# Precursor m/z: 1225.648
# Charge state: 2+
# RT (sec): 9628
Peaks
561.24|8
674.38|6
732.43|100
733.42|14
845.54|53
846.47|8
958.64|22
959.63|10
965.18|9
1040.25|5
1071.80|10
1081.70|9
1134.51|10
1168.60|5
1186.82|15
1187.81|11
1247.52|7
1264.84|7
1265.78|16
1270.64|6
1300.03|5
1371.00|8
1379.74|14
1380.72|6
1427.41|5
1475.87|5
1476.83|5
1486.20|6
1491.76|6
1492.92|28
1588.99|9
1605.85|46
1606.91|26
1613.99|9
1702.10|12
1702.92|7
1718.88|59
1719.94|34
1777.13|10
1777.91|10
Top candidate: [+57.0215]-FGVEALYQDALDILLPVEYPK [70%]
Peak labels: {"561.24": "b5", "674.38": "b6", "732.43": "y6", "733.42": "y6 13C", "845.54": "y7", "846.47": "y7 13C", "958.64": "y8", "959.63": "y8 13C", "1071.80": "y9", "1134.51": "b10-NH3", "1168.60": "y10-H2O", "1186.82": "y10", "1187.81": "y10 13C", "1247.52": "b11-NH3", "1264.84": "b11", "1300.03": "y11", "1371.00": "y12", "1379.74": "b12", "1380.72": "b12 13C", "1475.87": "b13-NH3", "1476.83": "b13-NH3 13C", "1492.92": "b13", "1588.99": "b14-NH3", "1605.85": "b14", "1606.91": "b14 13C", "1613.99": "y14", "1702.10": "b15-NH3", "1702.92": "b15-NH3 13C", "1718.88": "b15", "1719.94": "b15 13C", "1777.13": "y15"}

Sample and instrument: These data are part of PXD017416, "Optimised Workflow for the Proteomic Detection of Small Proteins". Sample organism: Bacillus subtilis subsp. subtilis str. 168. The sample: strain: 168 trp+; material: cells; extract: trypsin digest; method: LTQ Orbitrap Elite, CID. Protein cleavage by trypsin. The spectra were recorded with CID fragmentation. Fragment tolerance: 0.5 m/z.